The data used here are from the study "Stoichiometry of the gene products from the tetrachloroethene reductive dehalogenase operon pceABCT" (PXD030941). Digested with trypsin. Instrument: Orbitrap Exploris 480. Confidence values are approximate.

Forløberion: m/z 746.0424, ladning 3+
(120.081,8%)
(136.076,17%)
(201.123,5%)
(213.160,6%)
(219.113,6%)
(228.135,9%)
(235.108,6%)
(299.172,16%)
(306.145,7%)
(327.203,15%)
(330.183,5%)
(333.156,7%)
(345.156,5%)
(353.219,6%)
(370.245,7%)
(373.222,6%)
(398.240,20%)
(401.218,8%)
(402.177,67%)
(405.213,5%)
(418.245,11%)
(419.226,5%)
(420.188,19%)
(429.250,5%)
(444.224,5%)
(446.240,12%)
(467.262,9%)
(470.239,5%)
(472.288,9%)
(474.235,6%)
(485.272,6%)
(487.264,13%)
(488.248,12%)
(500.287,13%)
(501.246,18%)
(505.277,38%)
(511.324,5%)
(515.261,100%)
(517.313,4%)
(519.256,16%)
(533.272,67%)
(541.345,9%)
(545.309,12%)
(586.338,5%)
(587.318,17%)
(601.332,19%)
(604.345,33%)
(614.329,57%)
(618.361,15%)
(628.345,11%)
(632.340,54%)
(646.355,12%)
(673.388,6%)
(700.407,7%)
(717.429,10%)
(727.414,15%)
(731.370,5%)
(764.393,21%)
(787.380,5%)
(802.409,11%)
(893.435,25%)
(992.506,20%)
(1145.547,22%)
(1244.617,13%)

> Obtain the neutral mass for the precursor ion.
Using (m/z − 1.00728) × 3, the mass is 2235.105 Da.

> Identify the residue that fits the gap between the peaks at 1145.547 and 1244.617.
Difference 99.070, in line with valine (V) (residue mass 99.068).

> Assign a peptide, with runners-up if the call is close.
- KIDPNYAIDDVVEYEVTPR - high

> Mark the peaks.
893.435 y7
1145.547 b10
764.393 y6
992.506 y8
601.332 y5
136.076 immonium Y
1244.617 b11
488.248 y8-NH3²⁺
802.409 b7
472.288 y4
228.135 y4-NH3²⁺
373.222 y3
731.370 b6